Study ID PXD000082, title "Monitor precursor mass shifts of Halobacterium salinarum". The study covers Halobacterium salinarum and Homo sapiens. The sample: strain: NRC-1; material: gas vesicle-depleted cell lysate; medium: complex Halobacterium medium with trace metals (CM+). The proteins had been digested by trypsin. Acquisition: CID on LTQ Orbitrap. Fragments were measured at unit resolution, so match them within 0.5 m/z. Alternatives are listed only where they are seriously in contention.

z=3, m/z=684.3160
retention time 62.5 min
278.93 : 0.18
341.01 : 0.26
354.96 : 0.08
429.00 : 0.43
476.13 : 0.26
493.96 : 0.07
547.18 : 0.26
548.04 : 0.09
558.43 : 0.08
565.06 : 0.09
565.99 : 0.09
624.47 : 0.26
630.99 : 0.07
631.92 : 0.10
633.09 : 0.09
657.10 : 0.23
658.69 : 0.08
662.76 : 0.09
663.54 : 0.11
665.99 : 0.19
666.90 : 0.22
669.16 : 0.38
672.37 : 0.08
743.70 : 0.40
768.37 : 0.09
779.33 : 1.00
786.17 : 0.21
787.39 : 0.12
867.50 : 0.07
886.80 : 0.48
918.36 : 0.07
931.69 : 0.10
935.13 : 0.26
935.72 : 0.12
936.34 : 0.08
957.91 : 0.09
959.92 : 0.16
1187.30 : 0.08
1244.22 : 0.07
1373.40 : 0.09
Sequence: GLEEDIESLEEEIANTPY
Confidence: near certain, 99%
Theoretical neutral mass: 2049.9266 Da
Share of listed intensity explained: 59%
Bonds covered: 10 of 17
Protein match: Uncharacterized GTP-binding protein VNG_1111G (VNG_1111G, P17103)
Residues: 2-19
Peptide ends: one end was not made by the enzyme
Ion assignments:
278.93: y2
565.06: y5
429.00: b4
657.10: b6
786.17: b7
558.43: b10++
1244.22: b11
1373.40: b12
743.70: b13++
779.33: b14++
886.80: b16++
935.13: b17++
476.13: y4-H2O
547.18: y5-H2O
918.36: y8-H2O
867.50: y15-H2O++
548.04: y5-H2O isotope